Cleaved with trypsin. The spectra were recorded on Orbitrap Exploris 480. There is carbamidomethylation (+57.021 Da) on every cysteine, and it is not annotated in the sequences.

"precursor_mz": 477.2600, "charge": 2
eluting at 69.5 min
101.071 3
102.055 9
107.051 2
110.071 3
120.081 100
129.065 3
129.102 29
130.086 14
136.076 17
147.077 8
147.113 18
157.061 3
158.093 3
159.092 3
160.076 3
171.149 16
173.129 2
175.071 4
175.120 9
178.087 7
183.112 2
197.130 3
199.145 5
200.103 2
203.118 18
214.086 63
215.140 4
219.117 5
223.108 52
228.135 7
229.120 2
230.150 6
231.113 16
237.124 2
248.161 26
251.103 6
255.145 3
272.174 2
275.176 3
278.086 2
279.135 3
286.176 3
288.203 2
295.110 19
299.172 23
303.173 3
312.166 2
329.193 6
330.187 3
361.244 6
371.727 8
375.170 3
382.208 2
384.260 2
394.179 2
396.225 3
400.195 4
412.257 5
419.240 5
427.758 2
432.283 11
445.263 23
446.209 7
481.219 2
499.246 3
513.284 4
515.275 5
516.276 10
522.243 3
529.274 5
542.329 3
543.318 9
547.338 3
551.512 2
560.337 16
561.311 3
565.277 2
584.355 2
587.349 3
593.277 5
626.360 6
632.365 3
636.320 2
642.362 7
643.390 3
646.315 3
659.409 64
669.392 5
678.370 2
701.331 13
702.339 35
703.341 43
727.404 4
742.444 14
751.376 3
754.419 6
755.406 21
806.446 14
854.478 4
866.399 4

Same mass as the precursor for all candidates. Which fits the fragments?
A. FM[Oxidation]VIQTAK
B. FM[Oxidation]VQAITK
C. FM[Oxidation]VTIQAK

Option B, FM[Oxidation]VQAITK. b and y ions with a match: 6 for A, 11 for B and 7 for C.

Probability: 99%
Fragment matches: [(147.113, "y1"), (248.161, "y2"), (361.244, "y3"), (432.283, "y4"), (560.337, "y5"), (659.409, "y6"), (806.446, "y7"), (295.110, "b2"), (394.179, "b3"), (522.243, "b4"), (593.277, "b5"), (129.102, "y1-H2O"), (130.086, "y1-NH3"), (230.150, "y2-H2O"), (542.329, "y5-H2O"), (543.318, "y5-NH3"), (742.444, "y7-CH4SO"), (231.113, "b2-CH4SO"), (642.362, "b6-CH4SO"), (445.263, "precursor-CH4SO^2"), (286.176, "internal-AIT"), (299.172, "internal-VQA"), (375.170, "internal-M[Oxidation]VQ"), (412.257, "internal-VQAI"), (446.209, "internal-M[Oxidation]VQA"), (101.071, "Imm-Q"), (120.081, "Imm-F")]